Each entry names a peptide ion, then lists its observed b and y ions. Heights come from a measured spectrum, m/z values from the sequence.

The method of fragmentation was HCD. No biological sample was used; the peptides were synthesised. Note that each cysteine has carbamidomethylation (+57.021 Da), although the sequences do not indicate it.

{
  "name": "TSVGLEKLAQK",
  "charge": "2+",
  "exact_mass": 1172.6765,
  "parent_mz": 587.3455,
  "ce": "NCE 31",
  "peaks": [[147.113, 39, "y1"], [189.087, 54, "b2"], [275.171, 11, "y2"], [288.155, 7, "b3"], [345.177, 20, "b4"], [346.208, 17, "y3"], [415.261, 6, "y7²⁺"], [443.771, 44, "y8²⁺"], [458.261, 5, "b5"], [459.293, 14, "y4"], [493.306, 100, "y9²⁺"], [536.822, 49, "y10²⁺"], [715.398, 5, "b7"], [716.430, 36, "y6"], [828.483, 11, "b8"], [829.514, 18, "y7"], [886.536, 99, "y8"], [899.520, 12, "b9"], [985.604, 27, "y9"], [1027.578, 8, "b10"]]
}

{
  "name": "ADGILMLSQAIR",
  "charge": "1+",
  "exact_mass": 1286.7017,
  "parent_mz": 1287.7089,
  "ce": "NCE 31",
  "peaks": [[175.119, 14, "y1"], [288.203, 2, "y2"], [357.177, 4, "b4"], [359.240, 3, "y3"], [470.261, 7, "b5"], [487.299, 4, "y4"], [574.331, 4, "y5"], [601.301, 8, "b6"], [714.385, 6, "b7"], [801.417, 4, "b8"], [818.455, 2, "y7"], [1000.513, 5, "b10"], [1101.645, 100, "y10"]]
}

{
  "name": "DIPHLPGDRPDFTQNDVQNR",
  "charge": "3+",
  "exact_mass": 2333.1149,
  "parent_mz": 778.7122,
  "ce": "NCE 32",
  "peaks": [[175.119, 3, "y1"], [229.118, 3, "b2"], [289.162, 1, "y2"], [326.171, 1, "b3"], [417.220, 1, "y3"], [463.230, 10, "b4"], [501.262, 1, "b9²⁺"], [516.289, 11, "y4"], [576.314, 5, "b5"], [607.302, 1, "b11²⁺"], [631.316, 1, "y5"], [667.310, 1, "y11²⁺"], [731.360, 1, "b13²⁺"], [745.359, 9, "y6"], [745.361, 9, "y12²⁺"], [802.874, 1, "y13²⁺"], [831.385, 2, "y14²⁺"], [873.417, 1, "y7"], [879.911, 100, "y15²⁺"], [909.924, 1, "b16²⁺"], [936.453, 28, "y16²⁺"], [974.465, 1, "y8"], [1004.983, 9, "y17²⁺"], [1053.509, 8, "y18²⁺"], [1121.533, 5, "y9"], [1236.560, 1, "y10"], [1333.613, 1, "y11"]]
}

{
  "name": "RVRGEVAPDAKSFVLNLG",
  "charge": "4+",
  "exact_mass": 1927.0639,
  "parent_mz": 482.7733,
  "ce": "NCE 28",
  "peaks": [[189.123, 50, "y2"], [299.675, 3, "b5²⁺"], [384.727, 12, "b7²⁺"], [393.891, 4, "b11³⁺"], [471.925, 30, "b13³⁺"], [490.767, 94, "b9²⁺"], [504.948, 80, "b14³⁺"], [526.286, 49, "b10²⁺"], [542.642, 50, "b15³⁺"], [580.657, 100, "b16³⁺"], [590.333, 74, "b11²⁺"], [591.328, 8, "y17³⁺"], [633.849, 7, "b12²⁺"], [707.383, 5, "b13²⁺"], [756.918, 9, "b14²⁺"]]
}

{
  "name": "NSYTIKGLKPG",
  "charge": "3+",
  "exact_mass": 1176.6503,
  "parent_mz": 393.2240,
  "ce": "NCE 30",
  "peaks": [[173.092, 100, "y2"], [202.082, 5, "b2"], [207.639, 2, "y4²⁺"], [236.150, 2, "y5²⁺"], [300.197, 35, "y6²⁺"], [301.187, 16, "y3"], [356.739, 16, "y7²⁺"], [407.263, 65, "y8²⁺"], [414.271, 3, "y4"], [471.293, 43, "y5"], [488.795, 11, "y9²⁺"], [532.311, 8, "y10²⁺"], [551.816, 2, "b10²⁺"], [599.388, 36, "y6"], [712.472, 4, "y7"], [813.519, 6, "y8"]]
}

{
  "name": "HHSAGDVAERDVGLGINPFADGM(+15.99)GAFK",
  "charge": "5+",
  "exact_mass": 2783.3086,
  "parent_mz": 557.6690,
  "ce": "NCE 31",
  "peaks": [[147.113, 7, "y1"], [181.582, 1, "b3²⁺"], [183.113, 1, "y3²⁺"], [217.101, 1, "b4²⁺"], [245.611, 1, "b5²⁺"], [275.125, 16, "b2"], [294.181, 6, "y2"], [303.125, 8, "b6²⁺"], [352.659, 5, "b7²⁺"], [362.157, 3, "b3"], [365.218, 1, "y3"], [371.165, 1, "y7²⁺"], [388.178, 2, "b8²⁺"], [392.511, 1, "b11³⁺"], [406.684, 1, "y8²⁺"], [422.240, 5, "y4"], [425.534, 1, "b12³⁺"], [433.194, 1, "b4"], [444.541, 6, "b13³⁺"], [482.236, 3, "b14³⁺"], [490.216, 1, "b5"], [501.243, 9, "b15³⁺"], [528.745, 18, "y10²⁺"], [530.750, 1, "b10²⁺"], [538.938, 2, "b16³⁺"], [569.275, 2, "y5"], [576.952, 1, "b17³⁺"], [585.766, 2, "y11²⁺"], [588.263, 7, "b11²⁺"], [605.243, 14, "b6"], [626.297, 11, "y6"], [637.797, 8, "b12²⁺"], [666.308, 49, "b13²⁺"], [704.311, 2, "b7"], [720.347, 1, "b21³⁺"], [722.850, 19, "b14²⁺"], [727.361, 3, "y14²⁺"], [727.365, 3, "y21³⁺"], [739.354, 1, "b22³⁺"], [741.324, 19, "y7"], [751.361, 100, "b15²⁺"], [807.903, 20, "b16²⁺"], [808.393, 18, "y24³⁺"], [812.361, 37, "y8"], [864.924, 7, "b17²⁺"], [959.429, 6, "y9"], [1056.482, 4, "y10"]]
}

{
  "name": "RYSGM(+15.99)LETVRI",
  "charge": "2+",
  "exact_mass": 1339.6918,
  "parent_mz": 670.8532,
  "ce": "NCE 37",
  "peaks": [[132.102, 22, "y1"], [288.203, 27, "y2"], [320.172, 24, "b2"], [387.271, 29, "y3"], [488.319, 100, "y4"], [511.271, 18, "y9²⁺"], [605.306, 45, "b10²⁺"], [611.261, 39, "b5"], [617.362, 85, "y5"], [724.345, 28, "b6"], [730.446, 59, "y6"], [853.387, 47, "b7"], [954.435, 41, "b8"], [1021.535, 17, "y9"], [1053.503, 29, "b9"]]
}

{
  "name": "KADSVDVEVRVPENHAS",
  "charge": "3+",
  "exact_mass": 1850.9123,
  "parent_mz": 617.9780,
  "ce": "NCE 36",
  "peaks": [[106.050, 9, "y1"], [177.087, 16, "y2"], [200.139, 21, "b2"], [314.146, 27, "y3"], [315.166, 24, "b3"], [327.646, 2, "y6²⁺"], [402.198, 5, "b4"], [428.189, 9, "y4"], [501.267, 9, "b5"], [504.765, 15, "y9²⁺"], [550.291, 32, "b10²⁺"], [557.231, 1, "y5"], [569.286, 2, "y10²⁺"], [599.825, 8, "b11²⁺"], [616.294, 17, "b6"], [618.820, 13, "y11²⁺"], [648.351, 2, "b12²⁺"], [654.284, 15, "y6"], [676.334, 5, "y12²⁺"], [712.873, 23, "b13²⁺"], [715.362, 5, "b7"], [725.868, 5, "y13²⁺"], [753.353, 5, "y7"], [769.384, 8, "y14²⁺"], [769.894, 100, "b14²⁺"], [826.897, 10, "y15²⁺"], [838.424, 3, "b15²⁺"], [844.405, 7, "b8"], [862.416, 12, "y16²⁺"], [909.454, 4, "y8"], [943.473, 2, "b9"], [1008.522, 4, "y9"], [1099.574, 1, "b10"], [1137.565, 9, "y10"], [1198.643, 2, "b11"], [1236.633, 2, "y11"]]
}